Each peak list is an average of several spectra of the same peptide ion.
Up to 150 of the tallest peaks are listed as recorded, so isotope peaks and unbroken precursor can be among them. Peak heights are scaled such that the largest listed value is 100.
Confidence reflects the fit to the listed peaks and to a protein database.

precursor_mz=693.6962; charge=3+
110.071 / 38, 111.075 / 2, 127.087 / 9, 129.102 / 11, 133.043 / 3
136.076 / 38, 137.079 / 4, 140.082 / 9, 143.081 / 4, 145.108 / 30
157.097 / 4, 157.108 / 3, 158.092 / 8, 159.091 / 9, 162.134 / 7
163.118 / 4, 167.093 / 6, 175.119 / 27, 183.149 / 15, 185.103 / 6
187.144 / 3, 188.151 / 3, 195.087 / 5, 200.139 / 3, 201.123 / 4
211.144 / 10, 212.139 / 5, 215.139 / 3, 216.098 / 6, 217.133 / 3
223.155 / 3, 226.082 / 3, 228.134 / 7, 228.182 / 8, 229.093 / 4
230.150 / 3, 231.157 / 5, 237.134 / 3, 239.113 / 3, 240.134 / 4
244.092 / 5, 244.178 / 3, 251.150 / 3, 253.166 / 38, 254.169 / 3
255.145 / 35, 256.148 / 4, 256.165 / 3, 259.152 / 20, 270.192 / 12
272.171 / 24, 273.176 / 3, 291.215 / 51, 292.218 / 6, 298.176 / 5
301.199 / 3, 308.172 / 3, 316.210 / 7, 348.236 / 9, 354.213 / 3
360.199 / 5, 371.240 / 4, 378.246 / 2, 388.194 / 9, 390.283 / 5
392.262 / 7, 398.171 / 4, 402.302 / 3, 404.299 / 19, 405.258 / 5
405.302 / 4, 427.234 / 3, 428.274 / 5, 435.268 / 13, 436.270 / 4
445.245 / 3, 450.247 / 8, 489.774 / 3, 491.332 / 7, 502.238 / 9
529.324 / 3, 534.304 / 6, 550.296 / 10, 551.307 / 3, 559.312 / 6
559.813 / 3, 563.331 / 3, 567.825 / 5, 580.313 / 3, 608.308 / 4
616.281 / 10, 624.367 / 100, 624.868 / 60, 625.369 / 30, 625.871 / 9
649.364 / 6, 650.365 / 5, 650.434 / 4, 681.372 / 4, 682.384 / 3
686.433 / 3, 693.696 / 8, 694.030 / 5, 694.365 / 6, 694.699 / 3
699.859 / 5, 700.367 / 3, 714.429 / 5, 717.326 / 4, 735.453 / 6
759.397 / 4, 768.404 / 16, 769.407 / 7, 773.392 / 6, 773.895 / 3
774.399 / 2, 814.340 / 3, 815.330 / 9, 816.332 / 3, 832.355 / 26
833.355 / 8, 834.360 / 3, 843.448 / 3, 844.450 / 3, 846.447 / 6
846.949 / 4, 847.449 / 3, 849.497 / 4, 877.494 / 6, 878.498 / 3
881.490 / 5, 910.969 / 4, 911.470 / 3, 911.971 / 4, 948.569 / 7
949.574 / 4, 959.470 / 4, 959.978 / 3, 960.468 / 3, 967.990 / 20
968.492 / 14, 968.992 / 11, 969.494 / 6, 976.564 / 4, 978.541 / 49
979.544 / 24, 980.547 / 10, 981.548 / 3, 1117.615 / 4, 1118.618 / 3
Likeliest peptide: [+144.1021]-NENNTDIRPISFYVPR
Confidence: high, 99%
Modified residues: an iTRAQ 4-plex tag on the N-terminus; Molecular formula: C89[13C]3H143N26[15N]O28; Theoretical neutral mass: 2078.0667 Da; Share of listed intensity explained: 60%; Residues whose order the peaks leave open: none
Peaks accounted for: y10(2+) = 624.367; y10(2+) iso1 = 624.868; y8 = 978.541; imm(Y) = 136.076; y2-17 = 255.145; y10(2+) iso2 = 625.369; tag ion = 145.108; y1 = 175.119; b6 = 832.355; y8 iso1 = 979.544; y2 = 272.171; b1 = 259.152; y6 = 768.404; int. PI-28 = 183.149; int. IR = 270.192; y8 iso2 = 980.547; b4 = 616.281; int. PI = 211.144; b2 = 388.194; b3 = 502.238; y10(2+) iso3 = 625.871; b6-17 = 815.330; b6 iso1 = 833.355; precursor(3+) = 693.696; y1-17 = 158.092; y6 iso1 = 769.407; y4 = 534.304; y14(2+) = 846.447; b12(2+) = 773.392; int. NT = 216.098; precursor(3+) iso2 = 694.365; y9-17(2+) = 559.312; y9(2+) = 567.825; int. EN = 244.092; a2 = 360.199; b11(2+) = 699.859; a1 = 231.157; precursor(3+) iso1 = 694.030; int. PIS = 298.176; y7 = 881.490; y15(2+) = 910.969; y3 = 371.240; y5 = 681.372; int. SFY = 398.171; y9-17 = 1117.615; int. PISFY = 608.308; int. IS = 201.123; int. NN = 229.093; y2-17 iso1 = 256.148; y14(2+) iso1 = 846.949; b5 = 717.326; imm(Y) iso1 = 137.079; y15(2+) iso2 = 911.971; b12(2+) iso1 = 773.895; y5 iso1 = 682.384; y14(2+) iso2 = 847.449; y1-18 = 157.108; y8(2+) = 489.774; b11(2+) iso1 = 700.367; precursor(3+) iso3 = 694.699; int. EN-18 = 226.082; y15(2+) iso1 = 911.470; b6-18 = 814.340; b6-17 iso1 = 816.332; y8 iso3 = 981.548; int. PISF = 445.245; y3-17 = 354.213; y9-17 iso1 = 1118.618; y9-17(2+) iso1 = 559.813; y2 iso1 = 273.176; b6 iso2 = 834.360; b12(2+) iso2 = 774.399

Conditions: Source species: Plasmodium falciparum. Fragmentation method: HCD.